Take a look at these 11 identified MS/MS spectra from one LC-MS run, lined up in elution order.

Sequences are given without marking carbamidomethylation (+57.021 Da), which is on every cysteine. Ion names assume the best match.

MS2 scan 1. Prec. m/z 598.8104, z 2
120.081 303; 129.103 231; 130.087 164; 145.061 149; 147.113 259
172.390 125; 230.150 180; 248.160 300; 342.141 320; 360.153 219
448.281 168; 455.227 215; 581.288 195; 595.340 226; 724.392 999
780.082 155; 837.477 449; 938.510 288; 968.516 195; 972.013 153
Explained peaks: 120.081 = immonium F, 129.103 = y1-H2O, 130.087 = y1-NH3, 145.061 = b2, 147.113 = y1, 230.150 = y2-H2O, 248.160 = y2, 342.141 = b4-H2O, 360.153 = b4, 448.281 = y4, 455.227 = b5-H2O, 595.340 = y5, 724.392 = y6, 837.477 = y7, 938.510 = y8
Assignment: GSNTIEFTVTK 99%
Explained intensity: 84% | Protein's organism: Aspergillus oryzae | Neutral mass: 1195.606 Da

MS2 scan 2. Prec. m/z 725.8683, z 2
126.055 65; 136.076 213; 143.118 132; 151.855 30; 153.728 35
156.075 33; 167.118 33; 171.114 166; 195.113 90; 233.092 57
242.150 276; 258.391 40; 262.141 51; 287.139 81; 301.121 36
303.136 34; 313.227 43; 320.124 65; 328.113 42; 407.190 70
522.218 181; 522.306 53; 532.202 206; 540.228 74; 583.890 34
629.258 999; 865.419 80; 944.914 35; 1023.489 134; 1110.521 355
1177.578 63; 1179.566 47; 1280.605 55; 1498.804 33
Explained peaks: 143.118 = a2, 171.114 = b2, 242.150 = b3, 522.306 = y4, 865.419 = y8, 1023.489 = y10, 1110.521 = y11
Assignment: AVAVSGTGNGDSFLR 90%
Explained intensity: 30% | Protein's organism: Aspergillus oryzae | Neutral mass: 1449.722 Da

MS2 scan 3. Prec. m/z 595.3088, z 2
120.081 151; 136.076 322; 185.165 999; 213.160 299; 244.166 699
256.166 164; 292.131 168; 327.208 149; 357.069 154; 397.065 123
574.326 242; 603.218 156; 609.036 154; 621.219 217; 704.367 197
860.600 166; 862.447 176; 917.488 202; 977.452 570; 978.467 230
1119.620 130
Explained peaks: 185.165 = a2, 213.160 = b2, 244.166 = y2, 704.367 = y6, 862.447 = y8, 977.452 = y9
Assignment: LVDSAESMIPK 90%
Explained intensity: 52% | Protein's organism: Aspergillus oryzae | Neutral mass: 1188.603 Da

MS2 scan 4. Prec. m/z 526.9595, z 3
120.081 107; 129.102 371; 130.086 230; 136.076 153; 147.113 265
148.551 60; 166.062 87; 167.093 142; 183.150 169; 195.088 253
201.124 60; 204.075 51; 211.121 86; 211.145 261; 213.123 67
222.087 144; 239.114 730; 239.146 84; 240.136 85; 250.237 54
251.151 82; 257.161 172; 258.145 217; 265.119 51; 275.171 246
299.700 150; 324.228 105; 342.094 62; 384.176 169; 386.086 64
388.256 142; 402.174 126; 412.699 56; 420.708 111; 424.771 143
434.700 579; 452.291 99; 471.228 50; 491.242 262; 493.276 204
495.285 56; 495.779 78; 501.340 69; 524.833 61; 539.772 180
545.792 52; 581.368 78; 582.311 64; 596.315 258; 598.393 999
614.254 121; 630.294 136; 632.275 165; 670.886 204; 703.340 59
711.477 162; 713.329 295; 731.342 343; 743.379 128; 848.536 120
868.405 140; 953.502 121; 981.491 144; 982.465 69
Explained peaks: 129.102 = y1-H2O, 130.086 = y1-NH3, 136.076 = immonium Y, 147.113 = y1, 183.150 = int. LP-CO, 201.124 = int. TV, 211.121 = a2, 211.145 = int. LP, 239.114 = b2, 251.151 = int. HL, 257.161 = y2-H2O, 258.145 = y2-NH3, 275.171 = y2, 299.700 = y5++, 324.228 = int. LPL, 388.256 = y3, 402.174 = b3, 424.771 = y7++, 434.700 = b7++, 491.242 = b8++, 493.276 = y12+++, 501.340 = y4, 524.833 = y9++, 539.772 = b9++, 581.368 = y5-NH3, 596.315 = b10++, 598.393 = y5, 614.254 = b5-H2O, 632.275 = b5, 670.886 = y11++, 703.340 = a6, 711.477 = y6, 713.329 = b6-H2O, 731.342 = b6, 848.536 = y7, 868.405 = b7, 981.491 = b8
Assignment: THYETVHLPLIQK 99%
Explained intensity: 77% | Protein's organism: Aspergillus oryzae | Neutral mass: 1577.857 Da

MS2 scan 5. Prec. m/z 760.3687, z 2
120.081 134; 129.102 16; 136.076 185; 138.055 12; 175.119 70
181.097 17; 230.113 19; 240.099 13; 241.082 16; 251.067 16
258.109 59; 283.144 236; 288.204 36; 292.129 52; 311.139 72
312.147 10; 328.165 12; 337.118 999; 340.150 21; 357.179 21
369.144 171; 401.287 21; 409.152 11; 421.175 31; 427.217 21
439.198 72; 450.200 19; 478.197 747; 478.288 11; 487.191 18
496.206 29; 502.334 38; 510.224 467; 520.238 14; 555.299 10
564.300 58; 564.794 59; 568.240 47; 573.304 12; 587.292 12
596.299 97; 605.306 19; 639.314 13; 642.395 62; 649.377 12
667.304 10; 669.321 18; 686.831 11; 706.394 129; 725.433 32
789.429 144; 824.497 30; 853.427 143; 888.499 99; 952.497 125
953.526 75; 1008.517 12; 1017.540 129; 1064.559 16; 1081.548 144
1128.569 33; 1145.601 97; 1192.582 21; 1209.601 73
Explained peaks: 120.081 = immonium F, 136.076 = immonium Y, 175.119 = y1, 283.144 = a2, 288.204 = y2, 311.139 = b2, 357.179 = int. QEV, 401.287 = y3, 421.175 = int. YQE, 427.217 = y7++, 439.198 = b3, 502.334 = y4, 520.238 = int. YQEV, 568.240 = b4, 573.304 = y10-CH4SO++, 596.299 = y10-H2O++, 605.306 = y10++, 639.314 = a5, 642.395 = y6-CH4SO, 649.377 = y5, 667.304 = b5, 686.831 = y11++, 706.394 = y6, 789.429 = y7-CH4SO, 853.427 = y7, 888.499 = y8-CH4SO, 952.497 = y8, 1017.540 = y9-CH4SO, 1081.548 = y9, 1145.601 = y10-CH4SO, 1192.582 = y10-NH3, 1209.601 = y10
Assignment: FYQEVM(+15.99)GM(+15.99)TLLR 99%
Explained intensity: 43% | Protein's organism: Aspergillus oryzae | Neutral mass: 1518.723 Da

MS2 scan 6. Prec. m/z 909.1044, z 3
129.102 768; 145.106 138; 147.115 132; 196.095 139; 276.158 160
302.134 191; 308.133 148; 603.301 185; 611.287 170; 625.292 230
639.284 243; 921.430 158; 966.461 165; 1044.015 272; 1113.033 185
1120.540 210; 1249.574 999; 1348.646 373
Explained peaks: 129.102 = y1-H2O, 147.115 = y1, 276.158 = y2, 302.134 = b3, 603.301 = y5, 625.292 = b12++, 639.284 = b6, 966.461 = y8, 1044.015 = y18++, 1120.540 = b11, 1249.574 = b12, 1348.646 = b13
Assignment: SDVEAHPVVADEVKPWSEFTPEEK 90%
Explained intensity: 81% | Protein's organism: Aspergillus oryzae | Neutral mass: 2724.291 Da

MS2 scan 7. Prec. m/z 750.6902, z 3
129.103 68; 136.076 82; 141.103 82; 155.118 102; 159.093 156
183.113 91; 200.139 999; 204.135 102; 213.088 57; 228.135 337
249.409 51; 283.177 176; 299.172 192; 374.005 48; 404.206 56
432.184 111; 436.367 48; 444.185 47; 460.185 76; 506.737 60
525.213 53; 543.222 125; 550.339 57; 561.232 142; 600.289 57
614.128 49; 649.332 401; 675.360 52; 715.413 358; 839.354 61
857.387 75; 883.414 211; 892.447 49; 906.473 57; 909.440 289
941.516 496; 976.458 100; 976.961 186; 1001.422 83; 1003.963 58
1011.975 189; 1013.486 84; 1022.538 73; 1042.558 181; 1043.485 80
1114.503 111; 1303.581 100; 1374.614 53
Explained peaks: 129.103 = y1-H2O, 136.076 = immonium Y, 159.093 = immonium W, 200.139 = a2, 204.135 = y2, 228.135 = b2, 299.172 = b3, 649.332 = y6, 883.414 = y15++, 909.440 = y8, 976.458 = y16++, 976.961 = y16++ iso1, 1011.975 = y17++, 1022.538 = y9, 1043.485 = b18-H2O++
Assignment: NIAWGEYQEHLPYPGYQGK 90%
Explained intensity: 51% | Protein's organism: Aspergillus oryzae | Neutral mass: 2249.049 Da

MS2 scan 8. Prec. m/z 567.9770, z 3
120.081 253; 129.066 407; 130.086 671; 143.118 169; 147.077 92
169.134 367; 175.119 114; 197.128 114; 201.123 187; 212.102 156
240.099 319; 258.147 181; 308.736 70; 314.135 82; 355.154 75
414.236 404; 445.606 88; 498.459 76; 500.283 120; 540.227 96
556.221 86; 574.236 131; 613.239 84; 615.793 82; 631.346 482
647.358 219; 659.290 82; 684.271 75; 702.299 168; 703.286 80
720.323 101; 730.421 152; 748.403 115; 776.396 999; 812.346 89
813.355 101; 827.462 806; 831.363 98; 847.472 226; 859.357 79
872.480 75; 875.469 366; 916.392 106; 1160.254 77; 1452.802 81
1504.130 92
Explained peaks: 120.081 = immonium F, 169.134 = int. VP-CO, 175.119 = y1, 197.128 = int. VP, 414.236 = y7++, 500.283 = b4, 631.346 = y5, 647.358 = b5, 730.421 = y6, 748.403 = a6, 776.396 = b6, 827.462 = y7, 847.472 = a7, 875.469 = b7
Assignment: RLTEFEVPVEVVER 99%
Explained intensity: 52% | Protein's organism: Aspergillus oryzae | Neutral mass: 1700.909 Da

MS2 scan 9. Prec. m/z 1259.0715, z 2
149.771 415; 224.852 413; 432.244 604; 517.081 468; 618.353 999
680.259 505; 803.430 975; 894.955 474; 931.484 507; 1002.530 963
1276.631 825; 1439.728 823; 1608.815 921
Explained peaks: 432.244 = y4, 618.353 = y6, 803.430 = y8, 931.484 = y9, 1002.530 = y10, 1608.815 = y15
Assignment: VTDFDNGCGLYCLAQGQSVGDLK 90%
Explained intensity: 56% | Protein's organism: Aspergillus oryzae | Neutral mass: 2516.128 Da

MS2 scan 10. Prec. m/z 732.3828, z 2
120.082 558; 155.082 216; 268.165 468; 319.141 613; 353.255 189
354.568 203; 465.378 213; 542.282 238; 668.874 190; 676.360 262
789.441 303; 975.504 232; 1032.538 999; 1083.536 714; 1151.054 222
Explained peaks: 120.082 = immonium F, 319.141 = b3, 676.360 = y6, 789.441 = y7, 975.504 = y8, 1032.538 = y9
Assignment: FGNIGWIDLSVDK 90%
Explained intensity: 53% | Protein's organism: Aspergillus oryzae | Neutral mass: 1462.751 Da

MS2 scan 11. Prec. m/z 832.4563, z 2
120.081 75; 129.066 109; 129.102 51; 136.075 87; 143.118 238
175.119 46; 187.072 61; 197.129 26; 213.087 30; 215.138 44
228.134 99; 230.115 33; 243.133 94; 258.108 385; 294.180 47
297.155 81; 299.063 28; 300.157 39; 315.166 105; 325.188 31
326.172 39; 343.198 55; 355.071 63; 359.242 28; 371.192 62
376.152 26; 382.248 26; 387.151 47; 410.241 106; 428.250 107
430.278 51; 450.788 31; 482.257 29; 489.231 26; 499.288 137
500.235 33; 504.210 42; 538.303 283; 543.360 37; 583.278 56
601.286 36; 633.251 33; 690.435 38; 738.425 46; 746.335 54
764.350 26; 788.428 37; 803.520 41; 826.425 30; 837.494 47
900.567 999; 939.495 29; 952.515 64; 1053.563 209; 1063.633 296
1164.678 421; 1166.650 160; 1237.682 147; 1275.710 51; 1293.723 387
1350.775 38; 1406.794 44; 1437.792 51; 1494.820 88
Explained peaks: 120.081 = immonium F, 129.066 = b2, 136.075 = immonium Y, 175.119 = y1, 187.072 = int. GE, 215.138 = int. EI-CO, 230.115 = a3, 243.133 = int. EI, 258.108 = b3, 300.157 = int. GEI, 343.198 = a4, 359.242 = y3, 371.192 = b4, 430.278 = y4, 450.788 = y8++, 500.235 = b5, 543.360 = y5, 583.278 = b6-H2O, 601.286 = b6, 690.435 = y6, 746.335 = b7-H2O, 764.350 = b7, 788.428 = y14-NH3++, 803.520 = y7, 900.567 = y8, 1063.633 = y9, 1164.678 = y10, 1275.710 = y11-H2O, 1293.723 = y11, 1406.794 = y12
Assignment: AGEIETYPLFLAALR 99%
Explained intensity: 59% | Protein's organism: Aspergillus oryzae | Neutral mass: 1662.898 Da

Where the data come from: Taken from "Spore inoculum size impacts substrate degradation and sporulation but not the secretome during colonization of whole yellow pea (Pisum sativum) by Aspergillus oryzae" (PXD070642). Organisms in this study: Lathyrus oleraceus and Aspergillus oryzae RIB40. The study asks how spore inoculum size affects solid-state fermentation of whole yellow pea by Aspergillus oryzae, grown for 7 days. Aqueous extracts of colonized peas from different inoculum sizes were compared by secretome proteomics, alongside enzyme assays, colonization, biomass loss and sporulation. Aqueous extracts of colonized peas; SDC lysis, TCEP/CAA reduction-alkylation, Lys-C/trypsin digestion, C18 cleanup; nanoLC C18 85 min gradient, Orbitrap Exploris 480 DDA HCD, technical triplicates. Experimental condition: material: aqueous extract of colonized pea; time: 7 days; medium: whole yellow pea (solid-state fermentation). Proteins were proteolysed with trypsin. For these measurements the instrument was Orbitrap Exploris 480.